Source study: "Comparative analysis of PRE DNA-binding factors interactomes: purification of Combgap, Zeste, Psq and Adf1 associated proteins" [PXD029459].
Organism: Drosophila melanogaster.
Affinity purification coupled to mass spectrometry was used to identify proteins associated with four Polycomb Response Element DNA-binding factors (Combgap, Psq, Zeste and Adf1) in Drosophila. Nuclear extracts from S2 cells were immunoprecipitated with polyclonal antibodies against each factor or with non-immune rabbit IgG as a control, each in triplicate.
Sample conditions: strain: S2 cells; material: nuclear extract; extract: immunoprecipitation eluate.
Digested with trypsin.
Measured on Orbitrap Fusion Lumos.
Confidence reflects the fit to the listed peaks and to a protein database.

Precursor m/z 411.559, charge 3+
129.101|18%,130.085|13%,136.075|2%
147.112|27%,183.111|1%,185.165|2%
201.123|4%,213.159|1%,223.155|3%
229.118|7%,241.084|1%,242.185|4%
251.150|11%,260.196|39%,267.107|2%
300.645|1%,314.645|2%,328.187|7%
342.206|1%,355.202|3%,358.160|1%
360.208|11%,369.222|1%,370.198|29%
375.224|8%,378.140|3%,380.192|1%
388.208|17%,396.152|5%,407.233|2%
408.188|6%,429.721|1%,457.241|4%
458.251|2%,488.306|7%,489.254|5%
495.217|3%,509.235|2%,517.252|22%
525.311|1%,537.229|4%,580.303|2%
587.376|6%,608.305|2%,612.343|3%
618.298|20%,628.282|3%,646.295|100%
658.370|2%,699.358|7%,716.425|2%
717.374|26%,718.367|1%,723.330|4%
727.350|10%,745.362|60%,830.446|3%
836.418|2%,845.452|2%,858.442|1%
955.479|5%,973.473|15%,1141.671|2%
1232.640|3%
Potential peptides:
- HLHEEVIDIK - 99%
Molecular formula: C55H89N15O17
Monoisotopic mass: 1231.6561 Da
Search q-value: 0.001
From protein: Regulatory protein zeste (z, P09956)
Species: Drosophila melanogaster
Neutral mass: 1231.655 Da
Specificity: one end was not made by the enzyme
Fragment ions: 646.295 b5+, 745.362 b6+, 260.196 y2+, 370.198 b3-H2O+, 147.112 y1+, 517.252 b4+, 618.298 a5+, 129.101 y1-H2O+, 388.208 b3+, 973.473 b8+, 130.085 y1-NH3+, 251.150 b2+, 727.350 b6-H2O+, 375.224 y3+, 488.306 y4+, 328.187 int. VID, 229.118 int. EV, 587.376 y5+, 489.254 a4+, 396.152 int. HEE, 242.185 y2-H2O+, 201.123 int. EV-CO, 495.217 int. HEEV, 830.446 a7+, 223.155 a2+, 378.140 int. HEE-H2O, 628.282 b5-H2O+, 716.425 y6+, 267.107 int. HE, 509.235 int. LHEE, 185.165 int. VI-CO, 314.645 b5-H2O++, 845.452 y7+, 213.159 int. VI, 358.160 int. EEV, 858.442 b7+, 380.192 int. LHE, 429.721 b7++